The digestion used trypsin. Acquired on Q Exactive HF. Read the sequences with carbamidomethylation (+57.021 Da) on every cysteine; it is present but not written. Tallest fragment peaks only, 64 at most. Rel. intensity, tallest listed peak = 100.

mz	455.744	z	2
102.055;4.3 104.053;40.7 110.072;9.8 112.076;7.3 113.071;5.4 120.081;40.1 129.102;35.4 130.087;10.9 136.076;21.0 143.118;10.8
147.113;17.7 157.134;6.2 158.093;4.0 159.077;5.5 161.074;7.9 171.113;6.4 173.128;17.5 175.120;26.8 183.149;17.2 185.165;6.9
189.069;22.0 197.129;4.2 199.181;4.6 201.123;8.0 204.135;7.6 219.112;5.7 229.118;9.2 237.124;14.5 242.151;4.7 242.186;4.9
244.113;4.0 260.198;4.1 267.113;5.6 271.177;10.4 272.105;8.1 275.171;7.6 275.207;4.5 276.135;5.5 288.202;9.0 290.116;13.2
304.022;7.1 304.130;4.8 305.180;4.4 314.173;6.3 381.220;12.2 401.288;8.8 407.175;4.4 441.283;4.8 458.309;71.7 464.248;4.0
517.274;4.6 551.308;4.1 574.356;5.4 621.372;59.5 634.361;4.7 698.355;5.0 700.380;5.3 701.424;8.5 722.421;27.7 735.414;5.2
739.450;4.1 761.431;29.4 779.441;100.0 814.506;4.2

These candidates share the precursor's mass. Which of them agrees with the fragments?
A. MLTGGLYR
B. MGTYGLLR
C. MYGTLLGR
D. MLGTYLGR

Option B: MGTYGLLR. Count the b and y ions that match: 2 for A, 9 for B, 3 for C and 2 for D.

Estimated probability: 99%
Explained peaks: 175.120 is y1, 288.202 is y2, 401.288 is y3, 458.309 is y4, 621.372 is y5, 722.421 is y6, 779.441 is y7, 189.069 is b2, 290.116 is b3, 158.093 is y1-NH3, 271.177 is y2-NH3, 441.283 is y4-NH3, 761.431 is y7-H2O, 381.220 is y7-H2O^2, 272.105 is b3-H2O, 161.074 is a2, 143.118 is int GL-CO, 159.077 is int GT, 171.113 is int GL, 104.053 is M immonium, 136.076 is Y immonium